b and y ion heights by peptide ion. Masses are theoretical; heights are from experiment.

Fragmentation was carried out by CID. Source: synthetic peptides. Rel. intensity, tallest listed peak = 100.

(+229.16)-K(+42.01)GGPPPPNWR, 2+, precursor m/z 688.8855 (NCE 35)
354.716 -> 3 (b5++)
361.198 -> 5 (y2+)
400.276 -> 41 (b1+)
403.242 -> 1 (b6++)
451.768 -> 1 (b7++)
457.297 -> 27 (b2+)
475.241 -> 3 (y3+)
489.251 -> 1 (y9++)
508.790 -> 1 (b8++)
514.319 -> 82 (b3+)
572.294 -> 11 (y4+)
601.830 -> 6 (b9++)
611.371 -> 30 (b4+)
669.347 -> 20 (y5+)
708.424 -> 7 (b5+)
766.399 -> 21 (y6+)
805.477 -> 2 (b6+)
863.452 -> 52 (y7+)
902.530 -> 2 (b7+)
920.474 -> 28 (y8+)
977.495 -> 100 (y9+)
1016.573 -> 23 (b8+)
1202.652 -> 12 (b9+)

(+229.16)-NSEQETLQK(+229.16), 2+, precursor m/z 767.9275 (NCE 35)
344.213 -> 32 (b1+)
376.276 -> 55 (y1+)
431.245 -> 24 (b2+)
488.287 -> 3 (y6++)
504.334 -> 61 (y2+)
560.288 -> 64 (b3+)
617.418 -> 46 (y3+)
688.346 -> 47 (b4+)
718.466 -> 100 (y4+)
817.389 -> 78 (b5+)
847.509 -> 27 (y5+)
918.437 -> 30 (b6+)
975.567 -> 66 (y6+)
1031.521 -> 37 (b7+)
1104.610 -> 36 (y7+)
1159.579 -> 87 (b8+)
1191.642 -> 39 (y8+)

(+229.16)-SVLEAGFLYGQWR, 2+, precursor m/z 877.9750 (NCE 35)
317.202 -> 23 (b1+)
361.198 -> 4 (y2+)
416.271 -> 37 (b2+)
485.251 -> 5 (y7++)
489.257 -> 7 (y3+)
529.355 -> 45 (b3+)
546.278 -> 18 (y4+)
658.397 -> 82 (b4+)
709.342 -> 26 (y5+)
719.878 -> 3 (y12++)
729.434 -> 39 (b5+)
786.456 -> 38 (b6+)
822.426 -> 37 (y6+)
933.524 -> 50 (b7+)
969.494 -> 17 (y7+)
1026.516 -> 69 (y8+)
1046.608 -> 52 (b8+)
1097.553 -> 100 (y9+)
1209.672 -> 28 (b9+)
1226.595 -> 55 (y10+)
1266.693 -> 10 (b10+)
1339.679 -> 58 (y11+)
1394.752 -> 18 (b11+)
1438.748 -> 23 (y12+)
1580.831 -> 9 (b12+)

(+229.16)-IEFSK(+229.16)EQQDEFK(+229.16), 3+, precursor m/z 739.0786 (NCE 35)
343.254 -> 11 (b1+)
376.276 -> 12 (y1+)
472.297 -> 17 (b2+)
523.344 -> 21 (y2+)
532.331 -> 11 (b5++)
596.853 -> 26 (b6++)
619.365 -> 5 (b3+)
652.387 -> 50 (y3+)
660.882 -> 18 (b7++)
706.397 -> 22 (b4+)
724.911 -> 11 (b8++)
755.419 -> 6 (y8++)
767.414 -> 16 (y4+)
782.425 -> 100 (b9++)
798.935 -> 15 (y9++)
846.946 -> 30 (b10++)
872.470 -> 35 (y10++)
895.472 -> 7 (y5+)
920.480 -> 14 (b11++)
936.991 -> 36 (y11++)
1023.531 -> 13 (y6+)
1152.573 -> 6 (y7+)
1192.698 -> 2 (b6+)
1320.756 -> 7 (b7+)
1563.842 -> 1 (b9+)
1692.885 -> 1 (b10+)

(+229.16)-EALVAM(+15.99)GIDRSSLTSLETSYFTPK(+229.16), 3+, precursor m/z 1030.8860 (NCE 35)
359.213 -> 1 (b1+)
376.276 -> 2 (y1+)
430.250 -> 1 (b2+)
473.328 -> 15 (y2+)
543.334 -> 2 (b3+)
574.376 -> 4 (y3+)
642.402 -> 2 (b4+)
713.440 -> 1 (b5+)
721.445 -> 7 (y4+)
845.456 -> 2 (b14++)
860.475 -> 1 (b6+)
884.508 -> 4 (y5+)
888.972 -> 1 (b15++)
945.514 -> 3 (b16++)
971.540 -> 4 (y6+)
973.525 -> 5 (y15++)
1010.035 -> 100 (b17++)
1060.559 -> 1 (b18++)
1072.588 -> 5 (y7+)
1104.075 -> 2 (b19++)
1145.607 -> 3 (b9+)
1185.607 -> 5 (b20++)
1201.630 -> 2 (y8+)
1259.141 -> 10 (b21++)
1274.662 -> 1 (y21++)
1301.708 -> 4 (b10+)
1309.665 -> 23 (b22++)
1366.723 -> 2 (y23++)

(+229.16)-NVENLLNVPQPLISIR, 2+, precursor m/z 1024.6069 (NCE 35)
344.213 -> 10 (b1+)
375.235 -> 2 (y3+)
443.282 -> 10 (b2+)
488.319 -> 3 (y4+)
572.324 -> 17 (b3+)
601.403 -> 2 (y5+)
681.927 -> 3 (y12++)
686.367 -> 28 (b4+)
698.456 -> 17 (y6+)
799.451 -> 35 (b5+)
826.515 -> 3 (y7+)
912.535 -> 28 (b6+)
923.567 -> 100 (y8+)
1026.578 -> 13 (b7+)
1125.646 -> 63 (b8+)
1136.679 -> 28 (y10+)
1222.699 -> 1 (b9+)
1249.763 -> 24 (y11+)
1350.758 -> 7 (b10+)
1362.847 -> 10 (y12+)
1476.890 -> 15 (y13+)
1605.932 -> 9 (y14+)
1673.979 -> 1 (b13+)
1705.001 -> 5 (y15+)
1874.095 -> 2 (b15+)

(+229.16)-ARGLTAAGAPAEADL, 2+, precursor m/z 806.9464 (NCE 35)
435.772 -> 1 (b7++)
464.282 -> 2 (b8++)
499.801 -> 7 (b9++)
548.327 -> 4 (b10++)
583.846 -> 8 (b11++)
615.298 -> 18 (y6+)
627.414 -> 2 (b4+)
648.367 -> 37 (b12++)
683.886 -> 22 (b13++)
686.336 -> 2 (y7+)
728.462 -> 2 (b5+)
741.399 -> 100 (b14++)
743.357 -> 2 (y8+)
799.499 -> 1 (b6+)
870.536 -> 7 (b7+)
927.557 -> 5 (b8+)
998.594 -> 39 (b9+)
1166.684 -> 3 (b11+)
1295.727 -> 2 (b12+)

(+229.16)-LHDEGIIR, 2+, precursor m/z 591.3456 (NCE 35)
175.119 -> 14 (y1+)
229.658 -> 6 (y4++)
288.203 -> 3 (y2+)
343.254 -> 50 (b1+)
391.206 -> 25 (b5++)
420.222 -> 8 (y7++)
447.748 -> 17 (b6++)
458.309 -> 100 (y4+)
480.313 -> 39 (b2+)
504.290 -> 11 (b7++)
587.351 -> 61 (y5+)
595.340 -> 25 (b3+)
702.378 -> 19 (y6+)
724.383 -> 36 (b4+)
781.404 -> 8 (b5+)
839.437 -> 47 (y7+)
894.488 -> 33 (b6+)
1007.572 -> 39 (b7+)

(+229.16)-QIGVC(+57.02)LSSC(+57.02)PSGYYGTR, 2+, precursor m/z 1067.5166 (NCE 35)
333.188 -> 2 (y3+)
358.229 -> 37 (b1+)
471.313 -> 26 (b2+)
496.251 -> 8 (y4+)
528.334 -> 38 (b3+)
530.729 -> 1 (y9++)
627.403 -> 38 (b4+)
659.315 -> 5 (y5+)
674.304 -> 1 (y12++)
716.336 -> 11 (y6+)
787.433 -> 38 (b5+)
803.368 -> 6 (y7+)
888.906 -> 1 (y16++)
900.517 -> 100 (b6+)
987.549 -> 26 (b7+)
1060.452 -> 2 (y9+)
1074.582 -> 6 (b8+)
1147.484 -> 35 (y10+)
1234.612 -> 88 (b9+)
1331.665 -> 1 (b10+)
1347.600 -> 30 (y12+)
1418.697 -> 7 (b11+)
1475.718 -> 5 (b12+)
1507.630 -> 62 (y13+)
1606.699 -> 13 (y14+)
1638.782 -> 9 (b13+)
1663.720 -> 62 (y15+)
1776.804 -> 42 (y16+)
1801.845 -> 6 (b14+)
1858.867 -> 1 (b15+)
1959.914 -> 7 (b16+)

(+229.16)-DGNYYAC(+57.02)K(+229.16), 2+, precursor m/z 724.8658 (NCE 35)
345.197 -> 65 (b1+)
376.276 -> 31 (y1+)
402.219 -> 9 (b2+)
467.239 -> 1 (y5++)
516.262 -> 37 (b3+)
524.260 -> 9 (y6++)
536.306 -> 51 (y2+)
552.771 -> 2 (y7++)
607.344 -> 64 (y3+)
679.325 -> 76 (b4+)
770.407 -> 69 (y4+)
842.388 -> 52 (b5+)
913.425 -> 38 (b6+)
933.470 -> 35 (y5+)
1047.513 -> 12 (y6+)
1073.456 -> 21 (b7+)
1104.535 -> 100 (y7+)

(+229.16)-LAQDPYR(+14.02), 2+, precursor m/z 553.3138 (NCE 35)
189.135 -> 7 (y1+)
343.254 -> 4 (b1+)
414.291 -> 3 (b2+)
449.251 -> 93 (y3+)
542.350 -> 3 (b3+)
657.377 -> 100 (b4+)
763.373 -> 4 (y6+)
917.493 -> 6 (b6+)

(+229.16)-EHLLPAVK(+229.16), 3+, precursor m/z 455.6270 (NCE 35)
305.182 -> 8 (b3++)
322.221 -> 100 (y4++)
361.724 -> 23 (b4++)
376.276 -> 6 (y1+)
378.763 -> 4 (y5++)
410.250 -> 2 (b5++)
435.305 -> 1 (y6++)
445.768 -> 7 (b6++)
475.344 -> 9 (y2+)
495.303 -> 3 (b7++)
496.272 -> 3 (b2+)
546.381 -> 3 (y3+)
609.356 -> 6 (b3+)
643.434 -> 17 (y4+)
722.440 -> 40 (b4+)

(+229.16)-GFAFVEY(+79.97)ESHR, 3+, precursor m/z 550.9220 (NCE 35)
175.119 -> 4 (y1+)
312.178 -> 7 (y2+)
386.145 -> 14 (y5++)
399.210 -> 17 (y3+)
434.260 -> 3 (b2+)
450.666 -> 23 (y6++)
500.200 -> 42 (y7++)
505.297 -> 39 (b3+)
528.253 -> 23 (y4+)
573.734 -> 5 (y8++)
652.366 -> 100 (b4+)
738.824 -> 11 (b10++)
751.434 -> 47 (b5+)
771.282 -> 42 (y5+)
880.477 -> 16 (b6+)
900.325 -> 37 (y6+)
999.393 -> 7 (y7+)
1123.506 -> 2 (b7+)